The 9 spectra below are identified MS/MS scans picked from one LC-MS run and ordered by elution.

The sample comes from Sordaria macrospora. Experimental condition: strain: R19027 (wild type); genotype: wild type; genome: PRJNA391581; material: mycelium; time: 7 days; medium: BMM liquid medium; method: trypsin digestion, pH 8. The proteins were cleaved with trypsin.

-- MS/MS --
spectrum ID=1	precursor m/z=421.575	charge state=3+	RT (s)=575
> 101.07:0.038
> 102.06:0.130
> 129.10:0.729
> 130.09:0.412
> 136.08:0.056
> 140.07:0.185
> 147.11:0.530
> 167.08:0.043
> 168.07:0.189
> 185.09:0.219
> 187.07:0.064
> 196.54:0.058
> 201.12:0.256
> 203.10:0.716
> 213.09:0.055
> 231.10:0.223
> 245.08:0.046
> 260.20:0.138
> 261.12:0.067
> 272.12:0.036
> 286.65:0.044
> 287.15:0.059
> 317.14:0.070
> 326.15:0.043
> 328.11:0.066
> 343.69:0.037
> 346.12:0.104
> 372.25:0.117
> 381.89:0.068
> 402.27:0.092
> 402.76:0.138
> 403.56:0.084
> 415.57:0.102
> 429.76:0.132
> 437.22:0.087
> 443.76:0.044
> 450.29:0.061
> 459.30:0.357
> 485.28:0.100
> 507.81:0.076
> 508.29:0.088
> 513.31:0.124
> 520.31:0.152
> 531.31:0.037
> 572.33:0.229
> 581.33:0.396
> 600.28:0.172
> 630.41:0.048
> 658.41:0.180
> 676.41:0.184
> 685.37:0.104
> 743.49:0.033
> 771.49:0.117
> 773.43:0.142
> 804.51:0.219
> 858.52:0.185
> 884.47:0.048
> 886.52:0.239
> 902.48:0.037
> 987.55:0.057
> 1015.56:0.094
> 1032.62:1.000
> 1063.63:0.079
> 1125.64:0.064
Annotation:
147.11	y1 +K
260.20	y2 +I
520.31	y4 +PY
676.41	y5 +R
804.51	y6 +K
402.76	y6²⁺
459.30	y7²⁺ +I
1032.62	y8 +D
581.33	y9²⁺ +E
231.10	b2 +TE
346.12	b3 +D
129.10	y1-H2O
130.09	y1-NH3
507.81	y8-H2O²⁺
508.29	y8-NH3²⁺
572.33	y9-H2O²⁺
213.09	b2-H2O
328.11	b3-H2O
203.10	a2
415.57	parent-H2O³⁺
245.08	ED internal
261.12	PY internal
102.06	immonium E
136.08	immonium Y
Likeliest peptide: TEDIKRPYIK
Est. probability: 99%
Not ruled out: -
Cleavages seen: 8 of 9 | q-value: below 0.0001 | Protein's organism: Sordaria macrospora

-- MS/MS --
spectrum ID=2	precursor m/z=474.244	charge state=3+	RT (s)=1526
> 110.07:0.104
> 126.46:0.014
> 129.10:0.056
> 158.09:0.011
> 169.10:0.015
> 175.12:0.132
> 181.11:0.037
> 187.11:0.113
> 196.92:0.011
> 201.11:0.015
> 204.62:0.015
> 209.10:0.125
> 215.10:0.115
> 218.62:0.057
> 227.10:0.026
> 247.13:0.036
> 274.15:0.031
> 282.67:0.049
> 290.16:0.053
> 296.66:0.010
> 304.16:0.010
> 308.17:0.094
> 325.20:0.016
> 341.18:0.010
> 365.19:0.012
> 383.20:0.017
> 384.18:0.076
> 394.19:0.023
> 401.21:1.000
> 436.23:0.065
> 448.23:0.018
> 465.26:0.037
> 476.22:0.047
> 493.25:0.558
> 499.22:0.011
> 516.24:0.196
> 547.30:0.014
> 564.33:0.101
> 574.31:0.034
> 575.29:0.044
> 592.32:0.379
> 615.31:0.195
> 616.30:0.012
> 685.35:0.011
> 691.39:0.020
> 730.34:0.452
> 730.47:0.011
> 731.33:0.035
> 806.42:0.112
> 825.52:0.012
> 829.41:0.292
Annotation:
175.12	y1 +R
304.16	y2 +E
401.21	y3 +P
201.11	y3²⁺
516.24	y4 +D
615.31	y5 +V
730.34	y6 +D
829.41	y7 +V
209.10	b2 +HA
308.17	b3 +V
436.23	b4 +Q
218.62	b4²⁺
493.25	b5 +G
247.13	b5²⁺
592.32	b6 +V
296.66	b6²⁺
691.39	b7 +V
806.42	b8 +D
158.09	y1-NH3
383.20	y3-H2O
384.18	y3-NH3
499.22	y4-NH3
290.16	b3-H2O
476.22	b5-NH3
574.31	b6-H2O
575.29	b6-NH3
181.11	a2
465.26	a5
564.33	a6
187.11	VD-CO internal
215.10	VD internal
227.10	PE internal
110.07	immonium H
Likeliest peptide: HAVQGVVDVDPER
Est. probability: 99%
Not ruled out: -
Cleavages seen: 11 of 12 | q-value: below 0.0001 | Protein's organism: Sordaria macrospora

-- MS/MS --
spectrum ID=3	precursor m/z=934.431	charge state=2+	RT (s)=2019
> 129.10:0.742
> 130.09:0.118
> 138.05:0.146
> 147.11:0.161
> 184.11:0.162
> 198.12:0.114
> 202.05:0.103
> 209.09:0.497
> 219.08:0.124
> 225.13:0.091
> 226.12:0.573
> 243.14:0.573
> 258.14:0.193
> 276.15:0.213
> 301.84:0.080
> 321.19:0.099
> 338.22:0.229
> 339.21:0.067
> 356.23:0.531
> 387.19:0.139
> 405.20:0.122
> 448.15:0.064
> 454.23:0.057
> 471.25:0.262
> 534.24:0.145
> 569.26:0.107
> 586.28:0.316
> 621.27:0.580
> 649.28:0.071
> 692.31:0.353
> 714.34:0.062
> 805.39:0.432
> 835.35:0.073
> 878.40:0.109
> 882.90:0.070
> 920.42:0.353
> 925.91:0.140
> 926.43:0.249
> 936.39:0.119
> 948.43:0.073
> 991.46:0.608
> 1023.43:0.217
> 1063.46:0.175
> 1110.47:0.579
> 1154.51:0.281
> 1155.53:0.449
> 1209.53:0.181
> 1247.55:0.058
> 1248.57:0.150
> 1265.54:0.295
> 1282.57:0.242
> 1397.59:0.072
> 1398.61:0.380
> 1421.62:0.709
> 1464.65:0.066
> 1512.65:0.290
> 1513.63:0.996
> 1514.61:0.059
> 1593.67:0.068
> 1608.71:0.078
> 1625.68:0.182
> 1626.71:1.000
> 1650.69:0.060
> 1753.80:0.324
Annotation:
147.11	y1 +K
276.15	y2 +E
405.20	y3 +E
534.24	y4 +E
621.27	y5 +S
692.31	y6 +A
805.39	y7 +L
920.42	y8 +D
991.46	y9 +A
1154.51	y10 +Y
1282.57	y11 +Q
1397.59	y12 +D
1512.65	y13 +D
1753.80	y15 +KL
243.14	b2 +NK
356.23	b3 +L
471.25	b4 +D
586.28	b5 +D
714.34	b6 +Q
948.43	b8 +YA
1063.46	b9 +D
130.09	y1-NH3
258.14	y2-H2O
387.19	y3-H2O
1265.54	y11-NH3
1608.71	y14-NH3
225.13	b2-H2O
226.12	b2-NH3
338.22	b3-H2O
339.21	b3-NH3
454.23	b4-NH3
569.26	b5-NH3
925.91	parent-NH3²⁺
Likeliest peptide: NKLDDQYADLASEEEK
Est. probability: 99%
Not ruled out: -
Cleavages seen: 15 of 15 | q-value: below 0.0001 | Protein's organism: Sordaria macrospora

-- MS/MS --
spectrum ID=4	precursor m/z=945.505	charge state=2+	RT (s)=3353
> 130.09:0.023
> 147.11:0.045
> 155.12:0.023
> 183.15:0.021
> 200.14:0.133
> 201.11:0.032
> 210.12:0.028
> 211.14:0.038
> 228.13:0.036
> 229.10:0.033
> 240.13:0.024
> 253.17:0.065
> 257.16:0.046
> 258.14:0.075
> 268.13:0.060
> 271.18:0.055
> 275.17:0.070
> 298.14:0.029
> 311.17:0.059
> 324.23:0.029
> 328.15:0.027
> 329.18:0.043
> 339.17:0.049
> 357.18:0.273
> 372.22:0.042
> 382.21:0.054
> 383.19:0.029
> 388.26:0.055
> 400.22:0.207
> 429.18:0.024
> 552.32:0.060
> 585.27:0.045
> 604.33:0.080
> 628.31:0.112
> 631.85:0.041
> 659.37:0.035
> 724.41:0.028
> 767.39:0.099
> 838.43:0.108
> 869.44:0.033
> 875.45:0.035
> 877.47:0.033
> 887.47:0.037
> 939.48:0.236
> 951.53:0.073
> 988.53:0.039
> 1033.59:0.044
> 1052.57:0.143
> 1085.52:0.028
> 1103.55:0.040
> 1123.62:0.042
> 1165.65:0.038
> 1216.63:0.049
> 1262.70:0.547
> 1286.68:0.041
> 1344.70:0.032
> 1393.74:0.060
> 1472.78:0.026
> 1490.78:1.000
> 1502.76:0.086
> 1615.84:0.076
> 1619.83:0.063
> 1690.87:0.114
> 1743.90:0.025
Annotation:
147.11	y1 +K
275.17	y2 +Q
388.26	y3 +I
604.33	y5 +SE
767.39	y6 +Y
939.48	y8 +TA
1165.65	y10 +LI
1262.70	y11 +P
631.85	y11²⁺
1393.74	y12 +M
1490.78	y13 +P
1619.83	y14 +E
1690.87	y15 +A
200.14	b2 +AK
271.18	b3 +A
400.22	b4 +E
628.31	b6 +PM
951.53	b9 +PLI
1123.62	b11 +TA
1286.68	b12 +Y
1502.76	b14 +SE
1615.84	b15 +I
1743.90	b16 +Q
130.09	y1-NH3
257.16	y2-H2O
258.14	y2-NH3
1472.78	y13-H2O
253.17	b3-H2O
382.21	b4-H2O
383.19	b4-NH3
372.22	a4
183.15	PL-CO internal
201.11	PM-CO internal
211.14	PL internal
229.10	PM internal
298.14	AEP internal
311.17	KAE-H2O internal
324.23	PLI internal
329.18	KAE internal
429.18	AEPM internal
552.32	PMPLI internal
659.37	PLITAY internal
Likeliest peptide: AKAEPMPLITAYSEIQK
Est. probability: 99%
Not ruled out: -
Cleavages seen: 12 of 16 | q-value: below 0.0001 | Protein's organism: Sordaria macrospora

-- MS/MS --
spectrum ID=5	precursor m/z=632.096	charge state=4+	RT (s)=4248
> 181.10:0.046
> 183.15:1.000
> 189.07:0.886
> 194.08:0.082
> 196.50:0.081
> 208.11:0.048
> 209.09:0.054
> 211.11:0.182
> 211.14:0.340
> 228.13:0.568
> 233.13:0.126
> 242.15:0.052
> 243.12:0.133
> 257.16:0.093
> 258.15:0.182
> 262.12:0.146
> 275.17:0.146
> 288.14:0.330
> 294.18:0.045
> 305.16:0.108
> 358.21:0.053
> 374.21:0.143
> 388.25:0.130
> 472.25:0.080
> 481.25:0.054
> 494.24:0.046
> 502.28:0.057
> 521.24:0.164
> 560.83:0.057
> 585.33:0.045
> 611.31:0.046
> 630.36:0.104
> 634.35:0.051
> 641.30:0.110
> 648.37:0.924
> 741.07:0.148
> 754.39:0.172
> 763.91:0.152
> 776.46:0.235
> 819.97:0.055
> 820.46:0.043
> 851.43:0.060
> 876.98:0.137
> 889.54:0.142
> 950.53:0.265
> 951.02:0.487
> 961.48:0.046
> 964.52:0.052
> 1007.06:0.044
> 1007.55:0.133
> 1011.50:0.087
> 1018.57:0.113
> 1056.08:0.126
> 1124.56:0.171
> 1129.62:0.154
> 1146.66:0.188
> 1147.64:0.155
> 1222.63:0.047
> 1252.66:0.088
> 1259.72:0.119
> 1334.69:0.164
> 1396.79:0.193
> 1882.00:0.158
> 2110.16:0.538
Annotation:
275.17	y2 +QK
388.25	y3 +I
648.37	y5 +PY
776.46	y6 +K
889.54	y7 +L
1146.66	y9 +QE
1259.72	y10 +I
630.36	y10²⁺
1396.79	y11 +H
819.97	y13²⁺ +IE
876.98	y14²⁺ +N
950.53	y15²⁺ +F
1007.06	y16²⁺ +I
2110.16	y17 +P
189.07	b2 +GM
288.14	b3 +V
754.39	b13²⁺
257.16	y2-H2O
258.15	y2-NH3
1129.62	y9-NH3
1882.00	y15-H2O
183.15	PI-CO internal
211.14	PI internal
228.13	VQ internal
242.15	IQ internal
262.12	FN internal
358.21	PIF internal
374.21	PYI internal
472.25	PIFN internal
494.24	NIEH internal
Likeliest peptide: GMVQPIFNIEHIQELKPYIQK
Est. probability: 99%
Not ruled out: -
Cleavages seen: 16 of 20 | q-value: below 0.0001 | Protein's organism: Sordaria macrospora

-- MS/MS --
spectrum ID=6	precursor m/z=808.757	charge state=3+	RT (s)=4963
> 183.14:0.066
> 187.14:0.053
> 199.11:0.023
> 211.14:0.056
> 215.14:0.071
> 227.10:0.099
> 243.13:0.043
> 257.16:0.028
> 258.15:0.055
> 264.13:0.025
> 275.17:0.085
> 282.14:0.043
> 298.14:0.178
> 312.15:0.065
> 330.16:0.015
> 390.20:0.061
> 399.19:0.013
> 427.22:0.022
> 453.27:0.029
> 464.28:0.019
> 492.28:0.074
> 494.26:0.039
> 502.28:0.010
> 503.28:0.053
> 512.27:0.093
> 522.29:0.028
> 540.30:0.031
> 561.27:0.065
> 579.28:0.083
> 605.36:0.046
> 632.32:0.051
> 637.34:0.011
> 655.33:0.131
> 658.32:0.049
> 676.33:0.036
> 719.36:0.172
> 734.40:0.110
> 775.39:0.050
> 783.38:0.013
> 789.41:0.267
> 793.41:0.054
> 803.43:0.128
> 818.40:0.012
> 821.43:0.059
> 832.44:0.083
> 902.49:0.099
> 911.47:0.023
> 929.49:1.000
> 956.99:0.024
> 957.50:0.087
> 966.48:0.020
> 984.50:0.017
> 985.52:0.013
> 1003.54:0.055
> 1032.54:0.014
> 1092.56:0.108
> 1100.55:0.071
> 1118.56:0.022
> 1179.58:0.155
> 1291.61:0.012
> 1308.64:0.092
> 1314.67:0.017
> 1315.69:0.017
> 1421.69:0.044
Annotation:
275.17	y2 +QK
390.20	y3 +D
503.28	y4 +L
632.32	y5 +E
719.36	y6 +S
832.44	y7 +L
929.49	y8 +P
1092.56	y9 +Y
1179.58	y10 +S
1308.64	y11 +E
1421.69	y12 +L
956.99	y17²⁺
215.14	b2 +IT
512.27	b5 +PEA
793.41	b8 +PPS
1003.54	b10 +PI
257.16	y2-H2O
258.15	y2-NH3
911.47	y8-H2O
1291.61	y11-NH3
494.26	b5-H2O
775.39	b8-H2O
985.52	b10-H2O
187.14	a2
199.11	TP internal
211.14	PI internal
227.10	PE internal
243.13	LE internal
264.13	PPS-H2O internal
282.14	PPS internal
298.14	PEA internal
312.15	LES-H2O internal
330.16	LES internal
399.19	TPEA internal
427.22	PLSE internal
453.27	PILE internal
492.28	PPSPI internal
540.30	PILES internal
579.28	PEAPPS internal
605.36	PPSPIL internal
655.33	PLSELD internal
Likeliest peptide: ITPEAPPSPILESYPLSELDQK
Est. probability: 99%
Not ruled out: -
Cleavages seen: 14 of 21 | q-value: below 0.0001 | Protein's organism: Sordaria macrospora

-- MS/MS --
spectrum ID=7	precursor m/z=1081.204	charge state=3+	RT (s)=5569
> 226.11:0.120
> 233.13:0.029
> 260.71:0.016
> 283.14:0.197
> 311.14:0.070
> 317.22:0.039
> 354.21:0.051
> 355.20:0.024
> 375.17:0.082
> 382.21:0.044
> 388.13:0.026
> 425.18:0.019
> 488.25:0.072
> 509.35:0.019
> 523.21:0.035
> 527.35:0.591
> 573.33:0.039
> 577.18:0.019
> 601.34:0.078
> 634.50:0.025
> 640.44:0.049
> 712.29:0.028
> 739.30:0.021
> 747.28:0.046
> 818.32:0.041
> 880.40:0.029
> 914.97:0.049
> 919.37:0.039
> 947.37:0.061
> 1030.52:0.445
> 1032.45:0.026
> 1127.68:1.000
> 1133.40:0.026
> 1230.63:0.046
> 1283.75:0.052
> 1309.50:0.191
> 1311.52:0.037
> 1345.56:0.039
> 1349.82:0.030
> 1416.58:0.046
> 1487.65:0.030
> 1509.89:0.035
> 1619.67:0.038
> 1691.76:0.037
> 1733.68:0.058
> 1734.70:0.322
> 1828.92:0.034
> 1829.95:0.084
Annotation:
317.22	y3 +LGK
527.35	y5 +PL
640.44	y6 +L
1127.68	y10
1283.75	y12 +GV
311.14	b2 +YF
425.18	b3 +N
947.37	b8
1733.68	b16
283.14	a2
375.17	PYN internal
382.21	PQGV internal
488.25	PYNL internal
523.21	PC(+57.02)GAH internal
601.34	PYNLL internal
Likeliest peptide: YFNPC(+57.02)GAHPSGIMGEDPQGVPYNLLPLLGK
Est. probability: 90%
Not ruled out: -
Cleavages seen: 9 of 29 | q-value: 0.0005 | Protein's organism: Sordaria macrospora

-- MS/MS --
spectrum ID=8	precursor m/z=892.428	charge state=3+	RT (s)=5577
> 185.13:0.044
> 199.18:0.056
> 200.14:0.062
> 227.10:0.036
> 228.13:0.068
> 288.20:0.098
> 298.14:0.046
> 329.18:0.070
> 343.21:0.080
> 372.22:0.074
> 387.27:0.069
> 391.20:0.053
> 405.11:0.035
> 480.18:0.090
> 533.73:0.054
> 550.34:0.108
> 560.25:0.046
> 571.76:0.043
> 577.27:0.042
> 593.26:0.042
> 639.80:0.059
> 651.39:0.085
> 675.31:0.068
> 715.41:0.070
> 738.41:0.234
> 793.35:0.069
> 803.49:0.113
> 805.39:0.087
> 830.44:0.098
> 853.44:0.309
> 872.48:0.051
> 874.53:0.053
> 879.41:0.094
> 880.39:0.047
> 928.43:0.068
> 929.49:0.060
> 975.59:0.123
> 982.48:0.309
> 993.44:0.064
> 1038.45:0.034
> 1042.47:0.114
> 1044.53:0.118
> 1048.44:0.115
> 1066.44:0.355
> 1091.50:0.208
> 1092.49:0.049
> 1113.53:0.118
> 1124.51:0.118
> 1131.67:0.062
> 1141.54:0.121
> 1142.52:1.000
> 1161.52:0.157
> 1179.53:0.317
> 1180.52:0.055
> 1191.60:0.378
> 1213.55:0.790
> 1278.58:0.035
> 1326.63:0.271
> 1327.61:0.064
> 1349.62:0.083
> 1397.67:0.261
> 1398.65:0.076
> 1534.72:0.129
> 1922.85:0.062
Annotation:
288.20	y2 +LR
387.27	y3 +V
550.34	y4 +Y
651.39	y5 +T
738.41	y6 +S
853.44	y7 +D
982.48	y8 +E
1142.52	y9 +C(+57.02)
571.76	y9²⁺
1213.55	y10 +A
1326.63	y11 +L
1397.67	y12 +A
228.13	b2 +QV
391.20	b3 +Y
577.27	b4 +W
793.35	b6 +SE
880.39	b7 +S
1066.44	b9 +GE
1179.53	b10 +L
1349.62	b12 +VA
1124.51	y9-H2O
560.25	b4-NH3
1048.44	b9-H2O
1161.52	b10-H2O
200.14	a2
1038.45	a9
185.13	AL internal
405.11	C(+57.02)ED internal
Likeliest peptide: QVYWSESGELVALAC(+57.02)EDSTYVLR
Est. probability: 99%
Not ruled out: -
Cleavages seen: 18 of 22 | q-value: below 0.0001 | Protein's organism: Sordaria macrospora

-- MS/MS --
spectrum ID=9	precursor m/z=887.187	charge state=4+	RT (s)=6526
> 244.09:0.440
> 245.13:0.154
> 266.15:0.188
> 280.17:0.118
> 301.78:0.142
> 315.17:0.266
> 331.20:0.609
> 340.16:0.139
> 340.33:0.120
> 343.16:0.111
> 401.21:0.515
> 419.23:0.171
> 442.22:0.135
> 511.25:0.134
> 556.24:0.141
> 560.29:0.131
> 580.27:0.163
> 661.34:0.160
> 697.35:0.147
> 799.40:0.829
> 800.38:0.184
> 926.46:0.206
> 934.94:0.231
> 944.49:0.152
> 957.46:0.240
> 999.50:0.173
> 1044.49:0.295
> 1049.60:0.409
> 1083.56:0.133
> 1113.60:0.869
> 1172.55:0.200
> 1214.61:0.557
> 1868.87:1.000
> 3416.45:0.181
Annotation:
331.20	y3 +PSK
799.40	y7
957.46	y9 +AS
1044.49	y10 +S
1172.55	y11 +Q
1868.87	y19
934.94	y19²⁺
244.09	b3 +GAD
343.16	b4 +V
999.50	b10
315.17	a4
245.13	PF internal
266.15	PPA internal
340.16	PNQ internal
511.25	PPASSA internal
Likeliest peptide: GADVPFPPAFPSLFSFPPASSASVQSASPNQEPSK
Est. probability: 90%
Not ruled out: -
Cleavages seen: 9 of 34 | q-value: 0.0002 | Protein's organism: Sordaria macrospora